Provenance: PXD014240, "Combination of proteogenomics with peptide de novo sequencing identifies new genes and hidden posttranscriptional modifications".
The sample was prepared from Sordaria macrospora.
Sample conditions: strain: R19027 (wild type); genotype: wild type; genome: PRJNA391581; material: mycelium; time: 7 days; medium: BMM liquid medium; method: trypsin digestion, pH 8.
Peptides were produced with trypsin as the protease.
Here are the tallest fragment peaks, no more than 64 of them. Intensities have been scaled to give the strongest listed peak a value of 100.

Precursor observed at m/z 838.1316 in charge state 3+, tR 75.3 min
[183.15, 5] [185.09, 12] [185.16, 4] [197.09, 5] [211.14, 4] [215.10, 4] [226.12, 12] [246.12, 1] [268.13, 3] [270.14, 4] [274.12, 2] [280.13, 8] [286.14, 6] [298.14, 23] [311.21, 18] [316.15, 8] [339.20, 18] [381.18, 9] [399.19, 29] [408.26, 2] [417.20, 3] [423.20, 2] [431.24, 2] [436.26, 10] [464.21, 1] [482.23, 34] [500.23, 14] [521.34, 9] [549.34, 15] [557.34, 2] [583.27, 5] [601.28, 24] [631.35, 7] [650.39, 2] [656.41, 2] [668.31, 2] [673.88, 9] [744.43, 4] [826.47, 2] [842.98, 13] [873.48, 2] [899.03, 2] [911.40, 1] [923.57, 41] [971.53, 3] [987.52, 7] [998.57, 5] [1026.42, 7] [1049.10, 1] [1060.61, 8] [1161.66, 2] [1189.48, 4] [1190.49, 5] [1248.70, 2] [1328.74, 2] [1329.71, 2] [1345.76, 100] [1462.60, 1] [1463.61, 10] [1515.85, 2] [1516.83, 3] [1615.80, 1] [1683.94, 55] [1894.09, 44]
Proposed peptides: {"(+42.01)-ATTTTTPLPAGIPSTHPAVVITAPR": 0.99}
PTMs: acetylation on the N-terminus
Precursor mass error: +1.3 ppm
Protein's organism: Sordaria macrospora
Measured neutral mass: 2511.373 Da
Marked peaks:
557.34  y5+
656.41  y6+ +V
923.57  y9+ +PAV
1060.61  y10+ +H
1161.66  y11+ +T
1248.70  y12+ +S
1345.76  y13+ +P
1515.85  y15+ +GI
1683.94  y17+ +PA
899.03  y18++ +L
1894.09  y19+ +P
215.10  b2+ +(+42.01)-AT
316.15  b3+ +T
417.20  b4+ +T
1328.74  y13-NH3+
197.09  b2-H2O+
298.14  b3-H2O+
399.19  b4-H2O+
500.23  b5-H2O+
601.28  b6-H2O+
183.15  internal-PL-CO
185.09  internal-PS
211.14  internal-PL
226.12  internal-PAG
268.13  internal-PST-H2O
270.14  internal-TAP
286.14  internal-PST
339.20  internal-LPAG
423.20  internal-PSTH
436.26  internal-PLPAG
549.34  internal-PLPAGI